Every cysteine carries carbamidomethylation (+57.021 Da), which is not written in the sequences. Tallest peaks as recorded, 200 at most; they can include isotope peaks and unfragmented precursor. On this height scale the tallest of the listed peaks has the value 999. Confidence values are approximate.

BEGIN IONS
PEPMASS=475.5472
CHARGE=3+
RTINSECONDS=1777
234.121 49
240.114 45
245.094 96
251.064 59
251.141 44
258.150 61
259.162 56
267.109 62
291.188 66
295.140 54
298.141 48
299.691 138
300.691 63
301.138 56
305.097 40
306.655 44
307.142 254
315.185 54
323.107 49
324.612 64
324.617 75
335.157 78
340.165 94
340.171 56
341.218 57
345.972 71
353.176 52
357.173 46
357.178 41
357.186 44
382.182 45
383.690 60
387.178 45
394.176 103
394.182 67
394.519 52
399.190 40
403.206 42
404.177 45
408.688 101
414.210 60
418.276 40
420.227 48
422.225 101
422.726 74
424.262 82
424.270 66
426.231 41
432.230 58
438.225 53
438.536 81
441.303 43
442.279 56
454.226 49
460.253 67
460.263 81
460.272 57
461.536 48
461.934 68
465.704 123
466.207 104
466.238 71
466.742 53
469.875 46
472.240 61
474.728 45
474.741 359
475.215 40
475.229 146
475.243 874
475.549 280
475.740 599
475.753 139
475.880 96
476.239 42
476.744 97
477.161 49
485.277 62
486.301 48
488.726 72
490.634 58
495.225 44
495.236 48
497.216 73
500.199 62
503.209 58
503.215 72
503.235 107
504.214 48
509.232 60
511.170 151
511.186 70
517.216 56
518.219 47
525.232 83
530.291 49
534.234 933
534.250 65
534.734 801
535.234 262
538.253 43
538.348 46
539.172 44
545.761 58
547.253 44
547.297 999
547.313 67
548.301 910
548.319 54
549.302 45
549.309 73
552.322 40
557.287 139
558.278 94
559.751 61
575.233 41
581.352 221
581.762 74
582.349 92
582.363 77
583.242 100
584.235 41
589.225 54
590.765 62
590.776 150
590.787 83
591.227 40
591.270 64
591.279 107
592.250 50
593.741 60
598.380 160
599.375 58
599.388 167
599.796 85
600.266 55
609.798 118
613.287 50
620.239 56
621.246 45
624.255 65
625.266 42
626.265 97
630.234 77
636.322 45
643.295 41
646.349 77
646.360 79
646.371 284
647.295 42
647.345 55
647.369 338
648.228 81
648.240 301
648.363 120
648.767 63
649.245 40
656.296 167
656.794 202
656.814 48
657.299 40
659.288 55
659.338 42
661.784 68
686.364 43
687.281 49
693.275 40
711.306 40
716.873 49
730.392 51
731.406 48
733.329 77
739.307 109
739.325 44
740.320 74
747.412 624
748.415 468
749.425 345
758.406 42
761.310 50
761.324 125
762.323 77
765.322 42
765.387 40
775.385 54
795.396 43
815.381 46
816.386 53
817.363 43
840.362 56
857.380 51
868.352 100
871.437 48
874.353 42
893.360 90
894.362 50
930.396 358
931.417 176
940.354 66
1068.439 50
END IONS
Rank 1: [Acetyl]-AMLHDEEHICK (0.99)
Calculated mass: 1423.6224 Da; Explained intensity: 24%; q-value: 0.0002; Species: Candidatus Lokiarchaeum; Residues whose order the peaks leave open: C10-K11
Assigned peaks: b2 245.094, y2 307.142, y5-NH3^2 335.157, b3-H2O 340.171, y3-NH3 403.206, y3 420.227, y7^2 465.704, y7^2 13C 466.207, parent-NH3^3 469.875, parent^3 475.549, parent^3 13C 475.880, b4 495.236, int(MLHD) 497.216, b8^2 503.209, int(EEHI) 509.232, y8-H2O^2 525.232, y8^2 534.234, y8^2 13C 534.734, y8^2 13C2 535.234, y4 557.287, b9^2 559.751, y9-H2O^2 581.762, y9^2 590.776, b5-H2O 592.250, y10-H2O^2 647.295, y10^2 656.296, y10^2 13C 656.794, y10^2 13C2 657.299, b6 739.307, y6 815.381, a7 840.362, b7 868.352, y7 930.396

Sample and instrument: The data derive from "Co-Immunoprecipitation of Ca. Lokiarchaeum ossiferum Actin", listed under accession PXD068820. Organism of origin: Candidatus Lokiarchaeum ossiferum. Conditions of this sample: material: formaldehyde-crosslinked cell lysate; treatment: IgG beads (control); extract: immunoprecipitation, on-bead digest. Proteins were cut into peptides with trypsin. The measurements were made on timsTOF HT.